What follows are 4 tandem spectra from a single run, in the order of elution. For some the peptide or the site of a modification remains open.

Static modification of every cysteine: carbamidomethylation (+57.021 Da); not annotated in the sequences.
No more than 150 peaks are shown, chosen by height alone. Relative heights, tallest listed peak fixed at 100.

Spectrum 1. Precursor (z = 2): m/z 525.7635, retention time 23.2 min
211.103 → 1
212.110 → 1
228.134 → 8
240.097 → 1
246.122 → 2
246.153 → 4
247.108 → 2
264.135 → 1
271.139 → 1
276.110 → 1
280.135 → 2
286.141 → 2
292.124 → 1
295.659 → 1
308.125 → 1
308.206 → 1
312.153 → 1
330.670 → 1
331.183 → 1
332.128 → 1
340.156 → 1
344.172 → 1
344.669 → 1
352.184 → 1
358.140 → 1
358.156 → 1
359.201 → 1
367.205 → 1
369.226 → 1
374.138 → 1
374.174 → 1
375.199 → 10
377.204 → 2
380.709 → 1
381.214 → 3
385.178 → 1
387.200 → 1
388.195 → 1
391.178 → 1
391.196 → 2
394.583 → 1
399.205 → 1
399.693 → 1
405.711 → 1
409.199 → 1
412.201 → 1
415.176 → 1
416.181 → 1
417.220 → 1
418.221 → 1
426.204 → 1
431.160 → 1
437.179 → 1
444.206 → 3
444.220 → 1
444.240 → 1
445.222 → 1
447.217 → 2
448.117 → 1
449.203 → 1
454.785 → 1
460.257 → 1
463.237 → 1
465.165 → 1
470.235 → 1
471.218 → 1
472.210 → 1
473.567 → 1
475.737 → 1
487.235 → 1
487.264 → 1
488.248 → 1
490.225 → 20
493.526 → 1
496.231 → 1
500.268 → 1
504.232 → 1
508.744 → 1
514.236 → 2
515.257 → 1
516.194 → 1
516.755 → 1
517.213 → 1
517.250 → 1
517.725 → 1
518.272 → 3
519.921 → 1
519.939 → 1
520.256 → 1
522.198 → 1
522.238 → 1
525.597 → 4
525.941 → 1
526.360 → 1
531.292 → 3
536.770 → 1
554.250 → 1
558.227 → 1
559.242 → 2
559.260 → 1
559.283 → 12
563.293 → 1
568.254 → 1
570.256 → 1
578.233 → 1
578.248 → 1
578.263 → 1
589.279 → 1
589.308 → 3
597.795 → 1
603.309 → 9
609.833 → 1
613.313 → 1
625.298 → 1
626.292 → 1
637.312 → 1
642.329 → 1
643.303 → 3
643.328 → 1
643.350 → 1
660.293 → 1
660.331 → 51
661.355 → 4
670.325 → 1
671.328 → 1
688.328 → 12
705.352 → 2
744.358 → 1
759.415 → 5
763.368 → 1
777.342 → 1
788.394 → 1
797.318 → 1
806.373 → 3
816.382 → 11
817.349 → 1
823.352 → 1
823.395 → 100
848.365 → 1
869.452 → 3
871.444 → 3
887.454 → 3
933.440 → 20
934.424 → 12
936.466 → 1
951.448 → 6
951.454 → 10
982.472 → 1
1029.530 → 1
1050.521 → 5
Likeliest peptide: VQYGLDEAR
Certainty: near certain
Could also be: none
PTMs: none
Protein: ATP-dependent zinc metalloprotease FtsH (ftsH, B8H444)
Location: 552-560
Fragment annotation: 228.13: b2, 246.15: y2, 286.14: int GLD, 330.67: y6++, 374.17: b3-NH3, 375.20: y3, 391.20: b3, 412.20: y7++, 449.20: int YGLD, 472.21: y4-H2O, 490.23: y4, 516.76: precursor-H2O++, 517.25: precursor-NH3++, 603.31: y5, 643.30: y6-NH3, 660.33: y6, 806.37: y7-NH3, 823.40: y7, 933.44: y8-H2O, 934.42: y8-NH3, 951.45: y8, 1050.52: precursor

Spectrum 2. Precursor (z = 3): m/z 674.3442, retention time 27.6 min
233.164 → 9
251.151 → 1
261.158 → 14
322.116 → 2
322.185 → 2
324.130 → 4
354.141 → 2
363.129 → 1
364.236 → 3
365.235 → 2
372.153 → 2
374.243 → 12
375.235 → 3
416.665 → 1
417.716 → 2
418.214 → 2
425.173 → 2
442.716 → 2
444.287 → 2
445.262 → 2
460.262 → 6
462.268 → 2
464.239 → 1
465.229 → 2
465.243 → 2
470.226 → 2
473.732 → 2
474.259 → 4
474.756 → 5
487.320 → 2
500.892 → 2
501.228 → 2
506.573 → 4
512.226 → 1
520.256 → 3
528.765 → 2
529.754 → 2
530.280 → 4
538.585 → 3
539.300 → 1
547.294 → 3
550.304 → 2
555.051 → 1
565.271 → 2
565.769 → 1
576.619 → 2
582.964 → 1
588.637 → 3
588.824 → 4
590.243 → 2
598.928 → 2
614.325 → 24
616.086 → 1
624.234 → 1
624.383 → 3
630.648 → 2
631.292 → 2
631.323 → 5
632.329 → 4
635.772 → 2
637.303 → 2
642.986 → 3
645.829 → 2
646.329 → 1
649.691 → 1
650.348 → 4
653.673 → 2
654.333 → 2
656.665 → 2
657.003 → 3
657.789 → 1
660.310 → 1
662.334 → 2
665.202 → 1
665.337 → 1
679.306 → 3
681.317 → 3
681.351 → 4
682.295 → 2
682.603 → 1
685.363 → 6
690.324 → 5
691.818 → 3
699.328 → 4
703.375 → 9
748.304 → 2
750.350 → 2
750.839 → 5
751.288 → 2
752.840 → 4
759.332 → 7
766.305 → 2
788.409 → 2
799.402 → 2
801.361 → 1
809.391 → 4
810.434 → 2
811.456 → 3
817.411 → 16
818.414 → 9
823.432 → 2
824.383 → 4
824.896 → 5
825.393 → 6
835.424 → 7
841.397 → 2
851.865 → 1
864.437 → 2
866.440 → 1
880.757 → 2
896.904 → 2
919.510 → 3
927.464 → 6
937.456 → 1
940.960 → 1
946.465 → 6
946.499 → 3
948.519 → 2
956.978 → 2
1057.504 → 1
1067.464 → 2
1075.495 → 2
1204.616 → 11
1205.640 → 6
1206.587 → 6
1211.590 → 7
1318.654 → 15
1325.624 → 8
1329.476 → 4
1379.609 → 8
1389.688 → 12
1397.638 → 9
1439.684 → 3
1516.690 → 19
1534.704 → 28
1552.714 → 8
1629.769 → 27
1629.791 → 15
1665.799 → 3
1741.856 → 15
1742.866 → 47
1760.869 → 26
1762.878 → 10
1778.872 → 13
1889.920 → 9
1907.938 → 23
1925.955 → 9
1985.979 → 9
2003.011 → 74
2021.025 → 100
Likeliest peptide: IFILHADHEQNAST[-18.0106]STVR
Certainty: toss-up
Could also be: IFILHADHEQNAS[-18.0106]TSTVR - long shot
Fragment annotation (first sequence): 233.16: a2, 251.15: int LH, 261.16: b2, 322.19: int LHA, 324.13: int HAD, 354.14: int EQN-H2O, 364.24: int ILH, 372.15: int EQN, 374.24: b3, 375.24: y3, 462.27: y4, 464.24: y9-H2O++, 474.26: b8++, 487.32: b4, 528.77: y10-H2O++, 614.33: y6-H2O, 624.38: b5, 685.36: y7-H2O, 690.32: y13-H2O++, 699.33: y13++, 703.38: y7, 759.33: y14-NH3++, 799.40: y8-H2O, 817.41: y8, 818.41: y8 13C, 824.38: y15++, 927.46: y9-H2O, 1057.50: y10-NH3, 1204.62: b10, 1211.59: y11, 1318.65: b11, 1379.61: y13-H2O, 1389.69: b12, 1397.64: y13, 1516.69: y14-H2O, 1534.70: y14, 1629.77: b15-NH3, 1742.87: y16-H2O, 1760.87: y16, 1889.92: y17-H2O, 1907.94: y17, 2021.03: precursor

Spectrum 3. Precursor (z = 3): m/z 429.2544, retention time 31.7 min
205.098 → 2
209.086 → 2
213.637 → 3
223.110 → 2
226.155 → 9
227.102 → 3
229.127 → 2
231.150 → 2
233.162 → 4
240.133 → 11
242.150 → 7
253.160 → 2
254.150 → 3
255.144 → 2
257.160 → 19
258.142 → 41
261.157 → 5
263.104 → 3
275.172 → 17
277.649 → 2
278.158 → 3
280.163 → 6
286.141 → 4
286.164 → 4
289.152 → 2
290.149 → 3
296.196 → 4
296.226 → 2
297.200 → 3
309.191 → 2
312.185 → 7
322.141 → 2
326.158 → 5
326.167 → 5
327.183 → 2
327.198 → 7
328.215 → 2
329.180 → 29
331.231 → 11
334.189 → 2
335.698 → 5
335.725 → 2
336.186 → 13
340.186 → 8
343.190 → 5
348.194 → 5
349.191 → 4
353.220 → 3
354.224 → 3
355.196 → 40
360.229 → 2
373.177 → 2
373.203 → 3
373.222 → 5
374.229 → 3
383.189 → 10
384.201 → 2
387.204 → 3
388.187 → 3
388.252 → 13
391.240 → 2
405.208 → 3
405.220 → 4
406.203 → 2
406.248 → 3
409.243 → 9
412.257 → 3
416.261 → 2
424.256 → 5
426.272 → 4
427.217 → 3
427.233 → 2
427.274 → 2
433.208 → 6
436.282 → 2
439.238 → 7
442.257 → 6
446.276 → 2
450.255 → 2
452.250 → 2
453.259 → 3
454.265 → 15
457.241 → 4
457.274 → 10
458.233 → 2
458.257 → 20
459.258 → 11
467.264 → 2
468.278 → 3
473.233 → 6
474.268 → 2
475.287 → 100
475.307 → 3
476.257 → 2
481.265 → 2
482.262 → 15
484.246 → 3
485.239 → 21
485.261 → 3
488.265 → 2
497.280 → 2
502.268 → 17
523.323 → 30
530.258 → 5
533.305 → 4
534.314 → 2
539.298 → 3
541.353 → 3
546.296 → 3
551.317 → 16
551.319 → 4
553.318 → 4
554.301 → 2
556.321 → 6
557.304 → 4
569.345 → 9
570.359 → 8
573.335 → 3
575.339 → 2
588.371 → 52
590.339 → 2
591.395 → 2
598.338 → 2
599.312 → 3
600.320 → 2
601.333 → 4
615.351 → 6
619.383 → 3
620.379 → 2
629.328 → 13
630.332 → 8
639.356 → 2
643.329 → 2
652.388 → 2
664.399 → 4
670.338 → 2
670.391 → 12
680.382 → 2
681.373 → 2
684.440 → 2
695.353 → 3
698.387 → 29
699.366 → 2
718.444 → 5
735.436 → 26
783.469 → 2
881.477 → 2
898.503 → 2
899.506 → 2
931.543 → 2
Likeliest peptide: PKEPVFISIQK
Certainty: near certain
Could also be: none
PTMs: none
Protein: ExbD-family protein (CCNA_00324, A0A0H3C4A4)
Location: 68-78
Fragment annotation: 226.16: b2, 227.10: int EP, 233.16: int FI-CO, 242.15: int IQ, 257.16: y2-H2O, 258.14: y2-NH3, 261.16: int FI, 275.17: y2, 327.20: a3, 329.18: int SIQ, 348.19: int FIS, 355.20: b3, 360.23: int VFI, 388.25: y3, 409.24: y7-NH3++, 424.26: a4, 452.25: b4, 454.27: int KEPV, 457.27: y4-H2O, 458.26: y4-NH3, 459.26: y4-NH3 13C, 475.29: y4, 523.32: a5, 533.31: b5-H2O, 551.32: b5, 570.36: y5-H2O, 588.37: y5, 670.39: a6, 680.38: b6-H2O, 698.39: b6, 735.44: y6, 881.48: b8-NH3, 898.50: b8, 899.51: b8 13C

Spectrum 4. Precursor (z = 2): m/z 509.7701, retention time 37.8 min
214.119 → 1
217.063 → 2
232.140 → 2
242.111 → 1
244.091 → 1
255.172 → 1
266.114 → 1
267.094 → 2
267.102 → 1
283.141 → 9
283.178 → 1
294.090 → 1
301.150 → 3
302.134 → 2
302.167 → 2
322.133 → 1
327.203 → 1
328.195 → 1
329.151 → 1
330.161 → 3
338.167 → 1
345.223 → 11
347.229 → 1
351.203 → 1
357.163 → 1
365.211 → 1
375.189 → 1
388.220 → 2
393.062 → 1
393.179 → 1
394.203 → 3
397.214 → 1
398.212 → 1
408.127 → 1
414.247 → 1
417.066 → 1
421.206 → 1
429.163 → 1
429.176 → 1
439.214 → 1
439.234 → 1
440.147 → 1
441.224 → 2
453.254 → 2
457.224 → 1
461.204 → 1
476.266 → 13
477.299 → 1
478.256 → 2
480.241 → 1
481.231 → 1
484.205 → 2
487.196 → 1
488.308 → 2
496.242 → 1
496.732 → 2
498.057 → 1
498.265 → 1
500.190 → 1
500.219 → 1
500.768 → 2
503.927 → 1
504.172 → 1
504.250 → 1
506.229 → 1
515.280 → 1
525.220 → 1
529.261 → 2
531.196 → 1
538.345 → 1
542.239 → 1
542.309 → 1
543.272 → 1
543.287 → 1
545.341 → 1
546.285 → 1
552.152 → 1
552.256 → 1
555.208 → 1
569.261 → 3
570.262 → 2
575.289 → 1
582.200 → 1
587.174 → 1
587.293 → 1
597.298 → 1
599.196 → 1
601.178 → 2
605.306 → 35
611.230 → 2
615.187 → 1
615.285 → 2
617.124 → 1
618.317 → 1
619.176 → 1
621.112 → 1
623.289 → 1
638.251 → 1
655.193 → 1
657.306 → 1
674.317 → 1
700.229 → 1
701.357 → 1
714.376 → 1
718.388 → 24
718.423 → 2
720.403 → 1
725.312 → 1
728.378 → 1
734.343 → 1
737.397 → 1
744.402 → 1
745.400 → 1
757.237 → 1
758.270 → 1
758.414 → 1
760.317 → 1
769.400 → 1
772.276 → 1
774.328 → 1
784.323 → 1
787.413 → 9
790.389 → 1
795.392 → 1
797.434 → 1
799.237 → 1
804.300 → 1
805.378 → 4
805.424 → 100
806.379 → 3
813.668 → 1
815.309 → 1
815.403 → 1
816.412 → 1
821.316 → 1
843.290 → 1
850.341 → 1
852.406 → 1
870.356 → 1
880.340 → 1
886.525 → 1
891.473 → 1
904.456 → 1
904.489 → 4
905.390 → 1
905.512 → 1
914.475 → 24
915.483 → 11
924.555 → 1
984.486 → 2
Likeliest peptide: NVSLEMLGR
Certainty: near certain
Could also be: none
PTMs: none
Protein: Chaperonin GroEL (groEL, B8H163)
Location: 311-319
Fragment annotation: 214.12: b2, 232.14: y2, 283.14: b3-H2O, 301.15: b3, 328.20: y3-NH3, 345.22: y3, 394.20: y7-H2O++, 397.21: b4-NH3, 461.20: int SLEM, 476.27: y4, 500.77: precursor-H2O++, 515.28: a5, 543.27: b5, 587.29: y5-H2O, 605.31: y5, 674.32: b6, 701.36: y6-NH3, 718.39: y6, 769.40: b7-H2O, 787.41: b7, 805.42: y7, 904.49: y8

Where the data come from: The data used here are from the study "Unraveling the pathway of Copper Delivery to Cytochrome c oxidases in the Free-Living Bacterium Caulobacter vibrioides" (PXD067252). The biological source of the sample is Caulobacter vibrioides NA1000. Conditions of this sample: strain: NA1000; material: whole cells. The protease here was trypsin. Instrument = timsTOF Pro.